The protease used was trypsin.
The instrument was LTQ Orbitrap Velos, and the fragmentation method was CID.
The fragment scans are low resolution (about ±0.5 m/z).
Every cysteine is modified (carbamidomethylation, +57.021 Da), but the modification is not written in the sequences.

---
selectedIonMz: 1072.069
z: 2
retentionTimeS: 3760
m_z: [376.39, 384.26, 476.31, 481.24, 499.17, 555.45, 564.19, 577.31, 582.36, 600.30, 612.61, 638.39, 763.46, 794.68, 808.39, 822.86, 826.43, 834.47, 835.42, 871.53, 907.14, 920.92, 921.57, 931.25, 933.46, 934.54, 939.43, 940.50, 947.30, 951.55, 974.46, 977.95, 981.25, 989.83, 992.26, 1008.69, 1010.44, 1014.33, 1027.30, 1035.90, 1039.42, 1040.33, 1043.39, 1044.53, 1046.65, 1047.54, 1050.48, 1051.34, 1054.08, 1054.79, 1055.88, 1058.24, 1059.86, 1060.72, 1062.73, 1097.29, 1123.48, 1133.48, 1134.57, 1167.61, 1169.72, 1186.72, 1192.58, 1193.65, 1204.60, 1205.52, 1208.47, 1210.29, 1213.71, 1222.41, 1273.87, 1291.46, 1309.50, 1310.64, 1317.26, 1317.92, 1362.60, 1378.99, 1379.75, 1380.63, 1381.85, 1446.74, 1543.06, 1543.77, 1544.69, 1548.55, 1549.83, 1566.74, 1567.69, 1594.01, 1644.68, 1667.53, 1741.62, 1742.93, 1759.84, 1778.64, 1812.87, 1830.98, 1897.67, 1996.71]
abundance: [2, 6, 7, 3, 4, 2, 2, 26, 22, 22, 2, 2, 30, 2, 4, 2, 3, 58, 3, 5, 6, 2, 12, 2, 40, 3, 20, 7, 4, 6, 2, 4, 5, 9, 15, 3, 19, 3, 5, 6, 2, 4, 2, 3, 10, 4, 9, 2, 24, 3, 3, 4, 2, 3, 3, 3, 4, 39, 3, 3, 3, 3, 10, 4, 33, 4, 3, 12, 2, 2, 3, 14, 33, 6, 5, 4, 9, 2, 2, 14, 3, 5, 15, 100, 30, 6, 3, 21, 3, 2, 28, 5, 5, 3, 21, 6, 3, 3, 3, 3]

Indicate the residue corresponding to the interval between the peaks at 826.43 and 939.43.
Measured gap 113.00 versus residue mass 113.08: a match to leucine or isoleucine (L/I).

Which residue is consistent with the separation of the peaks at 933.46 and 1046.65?
The observed gap, 113.19, agrees with the residue mass of leucine or isoleucine (L/I), 113.08.

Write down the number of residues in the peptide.
Peptide length = 21 residues.

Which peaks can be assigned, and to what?
476.31 = y4, 577.31 = y5, 763.46 = y6, 834.47 = y7, 933.46 = y8, 1046.65 = y9, 1133.48 = y10, 1204.60 = y11, 1446.74 = y13, 1543.77 = y14, 1644.68 = y15, 822.86 = y15++, 1759.84 = y16, 1830.98 = y17, 951.55 = y18++, 384.26 = b5, 499.17 = b6, 600.30 = b7, 826.43 = b9, 939.43 = b10, 1010.44 = b11, 1210.29 = b13, 1309.50 = b14, 1380.63 = b15, 1566.74 = b16, 1186.72 = y11-H2O, 1812.87 = y17-H2O, 481.24 = b6-H2O, 582.36 = b7-H2O, 808.39 = b9-H2O, 921.57 = b10-H2O, 992.26 = b11-H2O, 1192.58 = b13-H2O, 1291.46 = b14-H2O, 1362.60 = b15-H2O, 835.42 = y7 13C, 934.54 = y8 13C, 940.50 = b10 13C, 1047.54 = y9 13C, 1134.57 = y10 13C, 1193.65 = b13-H2O 13C, 1205.52 = y11 13C, 1310.64 = b14 13C, 1544.69 = y14 13C, 1567.69 = b16 13C

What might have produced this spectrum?
GLAAADTPEIASLVAWTETVK, very strong, 99%